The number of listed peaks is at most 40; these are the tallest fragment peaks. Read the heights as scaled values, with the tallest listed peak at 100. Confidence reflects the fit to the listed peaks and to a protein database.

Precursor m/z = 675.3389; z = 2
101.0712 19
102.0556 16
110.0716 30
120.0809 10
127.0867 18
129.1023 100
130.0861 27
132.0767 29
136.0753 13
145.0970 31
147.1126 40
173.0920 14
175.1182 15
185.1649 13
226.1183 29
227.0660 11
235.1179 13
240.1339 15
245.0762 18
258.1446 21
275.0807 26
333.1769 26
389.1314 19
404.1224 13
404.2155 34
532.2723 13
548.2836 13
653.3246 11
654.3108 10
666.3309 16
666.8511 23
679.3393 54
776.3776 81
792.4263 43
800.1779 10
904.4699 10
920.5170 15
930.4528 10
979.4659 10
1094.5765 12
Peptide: EDANKLFQAGEK
Assignment confidence: 99%
Other possibilities: none close
PTMs: none
Chemical formula: C58H92N16O21
Share of listed intensity explained: 52%
Backbone bonds with an ion: 8 of 11
Measured neutral mass: 1348.663 Da
Ion assignments: 147.1126: y1 | 333.1769: y3 | 404.2155: y4 | 532.2723: y5 | 679.3393: y6 | 792.4263: y7 | 920.5170: y8 | 245.0762: b2 | 129.1023: y1-H2O | 130.0861: y1-NH3 | 258.1446: y2-H2O | 227.0660: b2-H2O | 653.3246: b6-H2O | 654.3108: b6-NH3 | 102.0556: a1 | 666.3309: precursor-H2O^2 | 101.0712: imm Q | 120.0809: imm F

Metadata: In terms of species, the sample is from Dreissena polymorpha. Digestion: trypsin. Instrument for these spectra: Q Exactive.